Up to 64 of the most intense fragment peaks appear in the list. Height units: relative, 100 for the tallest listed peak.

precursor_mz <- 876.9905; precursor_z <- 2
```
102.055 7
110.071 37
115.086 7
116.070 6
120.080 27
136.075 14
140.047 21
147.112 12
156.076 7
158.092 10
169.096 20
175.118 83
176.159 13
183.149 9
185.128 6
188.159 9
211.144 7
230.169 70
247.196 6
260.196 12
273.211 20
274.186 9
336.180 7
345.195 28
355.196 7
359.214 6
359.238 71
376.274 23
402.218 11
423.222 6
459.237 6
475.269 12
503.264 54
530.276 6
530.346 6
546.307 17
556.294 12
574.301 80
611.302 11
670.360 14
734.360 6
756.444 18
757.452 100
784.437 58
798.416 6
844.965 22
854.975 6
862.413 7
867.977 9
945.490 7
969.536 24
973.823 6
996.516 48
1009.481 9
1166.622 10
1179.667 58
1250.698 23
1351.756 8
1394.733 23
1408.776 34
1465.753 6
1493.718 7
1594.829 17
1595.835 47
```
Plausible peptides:
1. (tmt)-N(deam)GTAPLPDLGIDAIR, high
Calculated monoisotopic mass: 1751.9621 Da
Bonds covered: 10 of 14
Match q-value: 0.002
Protein match: Laminin subunit gamma-1 (NEMVEDRAFT_v1g119462, A7SIF3)
Neutral mass: 1751.966 Da
What each peak is:
158.092	y1-NH3
169.096	internal-AP
175.118	y1
183.149	internal-PL-CO
185.128	internal-AI
211.144	internal-PL
230.169	intact tag
345.195	b1
359.238	y3
402.218	b2
423.222	internal-PLPD
475.269	a3
503.264	b3
546.307	a4
556.294	b4-H2O
574.301	b4
611.302	internal-PDLGID
756.444	a6
757.452	y7
784.437	b6
867.977	parent-H2O++
969.536	y9
996.516	b8
1166.622	b10
1179.667	y11
1250.698	y12
1351.756	y13
1394.733	b12
1408.776	y14
1465.753	b13

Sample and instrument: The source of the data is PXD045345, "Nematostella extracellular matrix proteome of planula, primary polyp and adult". The specimen is from Nematostella vectensis. Sample conditions: material: decellularized mesoglea (extracellular matrix). Enzyme: trypsin. For these measurements the instrument was Q Exactive.